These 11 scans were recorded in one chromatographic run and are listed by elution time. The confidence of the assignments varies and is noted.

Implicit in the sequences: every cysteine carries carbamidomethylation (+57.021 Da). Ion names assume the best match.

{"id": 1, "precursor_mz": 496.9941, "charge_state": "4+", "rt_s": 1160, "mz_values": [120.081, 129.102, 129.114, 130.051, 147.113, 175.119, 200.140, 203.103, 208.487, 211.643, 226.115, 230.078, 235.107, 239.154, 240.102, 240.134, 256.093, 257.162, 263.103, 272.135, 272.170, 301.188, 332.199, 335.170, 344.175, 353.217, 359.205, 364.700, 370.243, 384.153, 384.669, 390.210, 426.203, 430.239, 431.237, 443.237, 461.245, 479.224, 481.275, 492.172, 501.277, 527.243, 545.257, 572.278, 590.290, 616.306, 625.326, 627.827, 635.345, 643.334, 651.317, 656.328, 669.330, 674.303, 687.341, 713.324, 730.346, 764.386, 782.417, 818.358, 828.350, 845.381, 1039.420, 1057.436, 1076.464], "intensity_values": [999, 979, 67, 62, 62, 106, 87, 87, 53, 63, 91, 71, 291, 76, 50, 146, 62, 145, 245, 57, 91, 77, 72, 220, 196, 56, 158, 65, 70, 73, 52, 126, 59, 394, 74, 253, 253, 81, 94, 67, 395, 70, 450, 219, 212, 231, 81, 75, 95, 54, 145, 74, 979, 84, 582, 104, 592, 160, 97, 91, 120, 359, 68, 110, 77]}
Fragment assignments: no assignments
Leading candidate: none found

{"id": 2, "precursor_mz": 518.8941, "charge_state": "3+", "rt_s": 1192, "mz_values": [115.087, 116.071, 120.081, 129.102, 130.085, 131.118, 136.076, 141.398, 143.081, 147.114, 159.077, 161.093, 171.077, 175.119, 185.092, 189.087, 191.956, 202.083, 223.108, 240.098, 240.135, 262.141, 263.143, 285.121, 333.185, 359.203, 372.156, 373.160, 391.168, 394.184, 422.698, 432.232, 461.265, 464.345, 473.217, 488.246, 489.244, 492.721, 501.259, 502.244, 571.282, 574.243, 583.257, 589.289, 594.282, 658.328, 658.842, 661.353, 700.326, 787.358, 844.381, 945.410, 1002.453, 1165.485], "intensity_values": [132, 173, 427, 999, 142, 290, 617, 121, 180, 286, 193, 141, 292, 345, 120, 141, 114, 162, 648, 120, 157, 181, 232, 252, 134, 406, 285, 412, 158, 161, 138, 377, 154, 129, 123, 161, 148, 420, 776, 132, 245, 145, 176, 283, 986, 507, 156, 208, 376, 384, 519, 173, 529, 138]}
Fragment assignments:
* 175.119 = y1
* 359.203 = y3
* 488.246 = y4
* 571.282 = y5
* 700.326 = y6
* 787.358 = y7
* 394.184 = y7++
* 844.381 = y8
* 422.698 = y8++
* 473.217 = y9++
* 1002.453 = y10
* 583.257 = y11++
* 202.083 = b3
* 492.721 = y10-H2O++
* 285.121 = b4-H2O
* 372.156 = b5-H2O
* 136.076 = immonium Y
Leading candidate: GGSTSYGTGSET(-18.01)ESPR (prob. 0.60); else GGSTSYGTGSE(-18.01)TESPR (prob. 0.25); else anything else (prob. 0.15)
The fragments leave the site open.
Organism: Homo sapiens

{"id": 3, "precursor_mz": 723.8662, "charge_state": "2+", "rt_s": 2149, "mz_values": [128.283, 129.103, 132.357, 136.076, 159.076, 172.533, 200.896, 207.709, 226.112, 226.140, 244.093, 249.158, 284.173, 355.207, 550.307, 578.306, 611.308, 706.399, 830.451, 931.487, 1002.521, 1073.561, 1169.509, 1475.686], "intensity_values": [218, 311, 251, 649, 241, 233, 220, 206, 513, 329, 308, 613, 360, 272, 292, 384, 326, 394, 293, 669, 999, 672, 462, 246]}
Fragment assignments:
* 931.487 = y8
* 1002.521 = y9
* 1073.561 = y10
* 159.076 = b2
Leading candidate: SASQAATEDGQLLR (prob. 0.90)
Bond coverage: 4 of 13; Organism: Homo sapiens

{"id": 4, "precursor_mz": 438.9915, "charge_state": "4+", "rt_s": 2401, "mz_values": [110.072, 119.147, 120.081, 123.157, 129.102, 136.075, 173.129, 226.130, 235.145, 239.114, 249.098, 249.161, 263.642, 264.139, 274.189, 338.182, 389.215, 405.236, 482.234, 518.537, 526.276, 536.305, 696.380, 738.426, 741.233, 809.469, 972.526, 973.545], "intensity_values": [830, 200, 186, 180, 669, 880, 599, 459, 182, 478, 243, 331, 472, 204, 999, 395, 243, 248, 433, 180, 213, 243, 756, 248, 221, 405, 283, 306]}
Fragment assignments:
* 274.189 = y2
* 389.215 = y3
* 526.276 = y4
* 263.642 = y4++
* 696.380 = y6
* 809.469 = y7
* 405.236 = y7++
* 972.526 = y8
* 536.305 = y9++
* 482.234 = b4
* 338.182 = HVT internal
* 110.072 = immonium H
* 136.075 = immonium Y
Leading candidate: SKEHVTVYLGLHDVR (prob. 0.99)
Bond coverage: 8 of 14; Organism: Homo sapiens

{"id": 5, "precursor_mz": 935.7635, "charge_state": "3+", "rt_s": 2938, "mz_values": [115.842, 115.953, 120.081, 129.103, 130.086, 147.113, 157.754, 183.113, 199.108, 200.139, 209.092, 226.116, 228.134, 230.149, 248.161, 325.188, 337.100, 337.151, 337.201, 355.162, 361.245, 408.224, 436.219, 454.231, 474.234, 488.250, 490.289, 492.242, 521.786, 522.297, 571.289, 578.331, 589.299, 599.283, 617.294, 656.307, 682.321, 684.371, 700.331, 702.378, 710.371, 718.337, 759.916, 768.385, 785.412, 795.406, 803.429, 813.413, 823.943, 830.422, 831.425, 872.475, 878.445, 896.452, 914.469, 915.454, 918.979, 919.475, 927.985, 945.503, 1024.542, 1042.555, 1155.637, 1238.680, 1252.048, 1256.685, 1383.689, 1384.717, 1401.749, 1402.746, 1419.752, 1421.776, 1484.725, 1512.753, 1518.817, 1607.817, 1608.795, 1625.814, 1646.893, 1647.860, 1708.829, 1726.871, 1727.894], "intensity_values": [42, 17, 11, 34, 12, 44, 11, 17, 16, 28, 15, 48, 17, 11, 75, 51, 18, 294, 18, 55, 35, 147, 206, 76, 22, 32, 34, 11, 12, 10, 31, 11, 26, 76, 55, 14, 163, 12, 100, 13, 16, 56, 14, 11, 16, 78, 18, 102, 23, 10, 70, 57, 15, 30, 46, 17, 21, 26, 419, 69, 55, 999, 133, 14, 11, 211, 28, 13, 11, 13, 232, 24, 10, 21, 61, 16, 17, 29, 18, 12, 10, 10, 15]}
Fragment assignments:
* 147.113 = y1
* 945.503 = y8
* 1256.685 = y11
* 1419.752 = y12
* 710.371 = y12++
* 129.103 = y1-H2O
* 130.086 = y1-NH3
* 1238.680 = y11-H2O
* 1401.749 = y12-H2O
* 1402.746 = y12-NH3
* 120.081 = immonium F
Leading candidate: KMTEEFDEDSGDYPLTMAGPQWKK selected as M+2 (prob. 0.60); else anything else (prob. 0.40)

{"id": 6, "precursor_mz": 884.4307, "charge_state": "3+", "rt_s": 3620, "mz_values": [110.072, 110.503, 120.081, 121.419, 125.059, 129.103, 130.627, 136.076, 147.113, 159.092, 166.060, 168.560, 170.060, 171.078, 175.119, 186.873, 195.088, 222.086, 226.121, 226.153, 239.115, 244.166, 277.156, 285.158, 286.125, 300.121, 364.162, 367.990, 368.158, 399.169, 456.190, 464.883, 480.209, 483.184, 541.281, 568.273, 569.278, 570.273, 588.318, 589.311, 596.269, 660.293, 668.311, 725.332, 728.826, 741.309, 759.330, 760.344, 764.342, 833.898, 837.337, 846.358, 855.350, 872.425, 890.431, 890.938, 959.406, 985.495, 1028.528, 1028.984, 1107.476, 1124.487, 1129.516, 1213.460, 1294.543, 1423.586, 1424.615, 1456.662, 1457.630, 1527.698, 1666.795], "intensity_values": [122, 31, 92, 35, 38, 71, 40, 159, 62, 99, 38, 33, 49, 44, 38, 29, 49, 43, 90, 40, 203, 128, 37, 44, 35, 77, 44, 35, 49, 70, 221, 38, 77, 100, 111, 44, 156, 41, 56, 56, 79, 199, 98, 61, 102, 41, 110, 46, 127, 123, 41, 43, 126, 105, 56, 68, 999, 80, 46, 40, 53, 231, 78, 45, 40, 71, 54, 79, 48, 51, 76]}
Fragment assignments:
* 147.113 = y1
* 244.166 = y2
* 1456.662 = y12
* 728.826 = y12++
* 1666.795 = y14
* 833.898 = y14++
* 890.431 = y15++
* 239.115 = b2
* 368.158 = b3
* 483.184 = b4
* 596.269 = b5
* 759.330 = b6
* 872.425 = b7
* 985.495 = b8
* 129.103 = y1-H2O
* 741.309 = b6-H2O
* 589.311 = b10-H2O++
* 568.273 = a5
* 110.072 = immonium H
* 120.081 = immonium F
* 136.076 = immonium Y
* 890.938 = y15++ isotope
Leading candidate: THEDLYIIPIPNCDRN(+0.98)GNFHPK (prob. 0.65); else THEDLYIIPIPNCDRNGN(+0.98)FHPK (prob. 0.10); else THEDLYIIPIPN(+0.98)CDRNGNFHPK (prob. 0.10)
The fragments leave the site open.
Organism: Homo sapiens

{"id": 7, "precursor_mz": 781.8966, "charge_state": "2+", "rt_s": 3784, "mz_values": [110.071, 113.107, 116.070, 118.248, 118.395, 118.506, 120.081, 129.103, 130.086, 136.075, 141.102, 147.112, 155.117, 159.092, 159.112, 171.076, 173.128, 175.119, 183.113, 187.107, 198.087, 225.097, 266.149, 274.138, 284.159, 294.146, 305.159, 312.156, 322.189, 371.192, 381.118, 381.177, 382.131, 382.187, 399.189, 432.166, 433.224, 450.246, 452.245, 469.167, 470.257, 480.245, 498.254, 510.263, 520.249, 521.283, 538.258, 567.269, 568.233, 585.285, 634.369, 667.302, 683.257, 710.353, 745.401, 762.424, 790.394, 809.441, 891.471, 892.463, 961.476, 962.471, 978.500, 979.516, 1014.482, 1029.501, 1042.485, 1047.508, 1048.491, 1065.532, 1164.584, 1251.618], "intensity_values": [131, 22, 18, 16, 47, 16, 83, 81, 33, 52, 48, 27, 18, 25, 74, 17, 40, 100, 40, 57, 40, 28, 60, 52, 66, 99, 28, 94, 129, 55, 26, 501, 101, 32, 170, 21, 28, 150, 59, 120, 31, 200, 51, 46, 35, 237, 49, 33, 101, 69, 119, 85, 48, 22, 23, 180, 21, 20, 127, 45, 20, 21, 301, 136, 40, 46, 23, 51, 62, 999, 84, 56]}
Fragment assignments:
* 175.119 = y1
* 322.189 = y2
* 450.246 = y3
* 521.283 = y4
* 634.369 = y5
* 762.424 = y6
* 891.471 = y7
* 978.500 = y8
* 1065.532 = y9
* 1164.584 = y10
* 1251.618 = y11
* 312.156 = b3
* 399.189 = b4
* 498.254 = b5
* 585.285 = b6
* 305.159 = y2-NH3
* 433.224 = y3-NH3
* 745.401 = y6-NH3
* 961.476 = y8-NH3
* 1047.508 = y9-H2O
* 1048.491 = y9-NH3
* 294.146 = b3-H2O
* 381.177 = b4-H2O
* 480.245 = b5-H2O
* 567.269 = b6-H2O
* 171.076 = a2
* 284.159 = a3
* 371.192 = a4
* 470.257 = a5
* 159.112 = SV-CO internal
* 187.107 = SV internal
* 274.138 = SVS internal
* 120.081 = immonium F
* 962.471 = y8-NH3 isotope
Leading candidate: (-18.01)-ESISVSSEQLAQFR (prob. 0.70); else anything else (prob. 0.30)

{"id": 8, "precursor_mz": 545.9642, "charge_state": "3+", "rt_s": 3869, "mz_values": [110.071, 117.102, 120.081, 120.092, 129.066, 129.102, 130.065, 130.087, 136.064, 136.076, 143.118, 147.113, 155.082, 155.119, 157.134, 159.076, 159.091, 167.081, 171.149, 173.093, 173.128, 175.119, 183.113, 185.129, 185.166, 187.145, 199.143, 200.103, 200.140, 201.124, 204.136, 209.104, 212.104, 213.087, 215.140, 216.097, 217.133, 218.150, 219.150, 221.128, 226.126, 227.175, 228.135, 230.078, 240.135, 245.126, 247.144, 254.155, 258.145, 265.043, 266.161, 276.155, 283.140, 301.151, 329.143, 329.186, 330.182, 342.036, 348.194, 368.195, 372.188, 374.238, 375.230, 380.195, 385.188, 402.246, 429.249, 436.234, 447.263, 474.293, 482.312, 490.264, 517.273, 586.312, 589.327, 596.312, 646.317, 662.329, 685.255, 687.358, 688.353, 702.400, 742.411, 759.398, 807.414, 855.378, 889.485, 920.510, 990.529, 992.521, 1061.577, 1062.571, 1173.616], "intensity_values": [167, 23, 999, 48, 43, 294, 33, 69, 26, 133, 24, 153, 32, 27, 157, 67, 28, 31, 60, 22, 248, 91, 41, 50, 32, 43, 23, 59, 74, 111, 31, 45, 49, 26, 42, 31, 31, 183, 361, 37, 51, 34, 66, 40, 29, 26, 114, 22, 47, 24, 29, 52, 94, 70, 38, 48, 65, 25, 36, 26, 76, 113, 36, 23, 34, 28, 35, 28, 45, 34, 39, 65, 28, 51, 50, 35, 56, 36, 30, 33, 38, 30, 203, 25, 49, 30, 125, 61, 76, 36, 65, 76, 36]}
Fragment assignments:
* 147.113 = y1
* 276.155 = y2
* 375.230 = y3
* 474.293 = y4
* 742.411 = y7
* 889.485 = y8
* 990.529 = y9
* 1061.577 = y10
* 247.144 = b2
* 348.194 = b3
* 447.263 = b4
* 129.102 = y1-H2O
* 130.087 = y1-NH3
* 258.145 = y2-H2O
* 436.234 = y8-H2O++
* 586.312 = y11-H2O++
* 330.182 = b3-H2O
* 429.249 = b4-H2O
* 219.150 = a2
* 283.140 = QAT-H2O internal
* 301.151 = QAT internal
* 329.186 = TVQ internal
* 368.195 = GT(-18.01)QV internal
* 120.081 = immonium F
Leading candidate: FVTVQATFGT(-18.01)QVVEK (prob. 0.85); else anything else (prob. 0.15)
Bond coverage: 11 of 14; Organism: Homo sapiens

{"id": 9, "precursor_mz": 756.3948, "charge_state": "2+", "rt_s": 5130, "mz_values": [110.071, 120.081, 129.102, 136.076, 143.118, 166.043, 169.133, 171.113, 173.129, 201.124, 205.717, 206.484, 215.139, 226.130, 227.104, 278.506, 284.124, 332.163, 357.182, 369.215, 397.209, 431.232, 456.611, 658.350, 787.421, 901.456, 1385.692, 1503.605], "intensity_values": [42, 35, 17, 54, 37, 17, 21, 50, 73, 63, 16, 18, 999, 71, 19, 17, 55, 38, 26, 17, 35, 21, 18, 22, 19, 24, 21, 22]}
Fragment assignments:
* 215.139 = y2
* 201.124 = b2
* 332.163 = b3
* 431.232 = b4
* 173.129 = a2
* 143.118 = GI-CO internal
* 171.113 = GI internal
* 227.104 = PE internal
* 284.124 = PEG internal
* 397.209 = PEGI internal
Leading candidate: TVMVNIENPEGIPV (prob. 0.90)
Bond coverage: 4 of 13; Organism: Homo sapiens

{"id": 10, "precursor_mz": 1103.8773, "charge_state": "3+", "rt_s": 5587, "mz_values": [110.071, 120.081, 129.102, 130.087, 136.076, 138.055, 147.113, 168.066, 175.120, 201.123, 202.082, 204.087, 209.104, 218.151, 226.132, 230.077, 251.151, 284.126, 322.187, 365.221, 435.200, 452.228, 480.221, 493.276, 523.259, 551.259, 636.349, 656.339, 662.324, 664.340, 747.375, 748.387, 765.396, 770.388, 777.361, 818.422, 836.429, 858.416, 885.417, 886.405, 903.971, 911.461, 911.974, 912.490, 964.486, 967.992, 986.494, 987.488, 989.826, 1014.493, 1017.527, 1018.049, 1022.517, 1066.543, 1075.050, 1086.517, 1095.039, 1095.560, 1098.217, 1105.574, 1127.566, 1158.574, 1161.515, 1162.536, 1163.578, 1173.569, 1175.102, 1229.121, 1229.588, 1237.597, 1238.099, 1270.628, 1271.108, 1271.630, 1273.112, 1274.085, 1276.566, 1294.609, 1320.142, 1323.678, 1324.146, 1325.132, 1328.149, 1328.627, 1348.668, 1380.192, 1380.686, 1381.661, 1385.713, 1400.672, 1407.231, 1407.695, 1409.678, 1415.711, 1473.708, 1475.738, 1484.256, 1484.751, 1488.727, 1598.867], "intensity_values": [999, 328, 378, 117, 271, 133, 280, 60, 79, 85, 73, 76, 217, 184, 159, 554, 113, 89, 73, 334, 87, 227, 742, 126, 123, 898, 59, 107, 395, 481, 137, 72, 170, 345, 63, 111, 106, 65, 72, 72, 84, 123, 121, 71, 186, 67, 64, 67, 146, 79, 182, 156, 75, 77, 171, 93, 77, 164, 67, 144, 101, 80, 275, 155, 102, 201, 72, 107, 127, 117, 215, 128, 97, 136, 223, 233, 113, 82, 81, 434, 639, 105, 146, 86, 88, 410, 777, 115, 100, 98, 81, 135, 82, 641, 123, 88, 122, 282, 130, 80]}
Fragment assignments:
* 147.113 = y1
* 218.151 = y2
* 365.221 = y3
* 493.276 = y4
* 656.339 = y5
* 770.388 = y6
* 885.417 = y7
* 1161.515 = y9
* 1276.566 = y10
* 1488.727 = y12
* 986.494 = y16++
* 1173.569 = y20++
* 1237.597 = y21++
* 1273.112 = y22++
* 1380.192 = y24++
* 1415.711 = y25++
* 1484.256 = y26++
* 989.826 = y26+++
* 230.077 = b2
* 480.221 = b4
* 551.259 = b5
* 664.340 = b6
* 765.396 = b7
* 836.429 = b8
* 964.486 = b9
* 911.461 = b17++
* 967.992 = b18++
* 1017.527 = b19++
* 1075.050 = b20++
* 1270.628 = b23++
* 129.102 = y1-H2O
* 130.087 = y1-NH3
* 201.123 = y2-NH3
* 1475.738 = y26-NH3++
* 747.375 = b7-H2O
* 818.422 = b8-H2O
* 1066.543 = b20-NH3++
* 1400.672 = b25-NH3++
* 202.082 = a2
* 452.228 = a4
* 636.349 = a6
* 1098.217 = precursor-NH3+++
* 209.104 = HA internal
* 251.151 = IH internal
* 322.187 = IHA internal
* 110.071 = immonium H
* 120.081 = immonium F
* 136.076 = immonium Y
* 1238.099 = y21++ isotope
* 1380.686 = y24++ isotope
* 1484.751 = y26++ isotope
Leading candidate: DNIHALTAQGTSELRVDLVDFEDNYQFAK (prob. 0.99)
Bond coverage: 20 of 28; Organism: Homo sapiens

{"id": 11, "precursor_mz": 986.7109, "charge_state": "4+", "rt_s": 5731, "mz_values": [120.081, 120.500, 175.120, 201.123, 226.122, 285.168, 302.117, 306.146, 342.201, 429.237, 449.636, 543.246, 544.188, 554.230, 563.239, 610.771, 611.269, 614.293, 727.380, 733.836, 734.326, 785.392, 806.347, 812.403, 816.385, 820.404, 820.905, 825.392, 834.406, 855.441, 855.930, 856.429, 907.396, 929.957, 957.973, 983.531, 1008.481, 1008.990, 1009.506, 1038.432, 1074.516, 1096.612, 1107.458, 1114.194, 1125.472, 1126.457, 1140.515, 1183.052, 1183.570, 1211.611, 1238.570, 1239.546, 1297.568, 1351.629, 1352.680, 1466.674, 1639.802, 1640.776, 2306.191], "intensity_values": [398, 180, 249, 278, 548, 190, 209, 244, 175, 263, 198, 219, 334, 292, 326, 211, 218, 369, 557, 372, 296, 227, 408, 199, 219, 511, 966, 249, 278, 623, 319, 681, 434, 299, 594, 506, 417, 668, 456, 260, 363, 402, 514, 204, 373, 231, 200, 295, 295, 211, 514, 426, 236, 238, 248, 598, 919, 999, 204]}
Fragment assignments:
* 175.120 = y1
* 543.246 = y5
* 614.293 = y6
* 727.380 = y7
* 855.441 = y8
* 983.531 = y9
* 1096.612 = y10
* 1639.802 = y15
* 820.404 = y15++
* 855.930 = y16++
* 957.973 = y18++
* 1008.481 = y19++
* 1183.052 = y22++
* 806.347 = b7
* 907.396 = b8
* 1038.432 = b9
* 1125.472 = b10
* 563.239 = b10++
* 1238.570 = b11
* 1351.629 = b12
* 1466.674 = b13
* 733.836 = b13++
* 1107.458 = b10-H2O
* 554.230 = b10-H2O++
* 610.771 = b11-H2O++
* 611.269 = b11-NH3++
* 825.392 = b15-NH3++
* 201.123 = SI internal
* 306.146 = TGF internal
* 429.237 = SILD internal
* 544.188 = PDTDD internal
* 120.081 = immonium F
* 820.905 = y15++ isotope
* 1008.990 = y19++ isotope
Leading candidate: YRGDQDATMSILDISMMTGFAPDTDDLKQLAN(-17.03)GVDR (prob. 0.70); else anything else (prob. 0.30)

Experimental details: The sample is from Homo sapiens. The protease here was trypsin. Precursor fragmentation: HCD.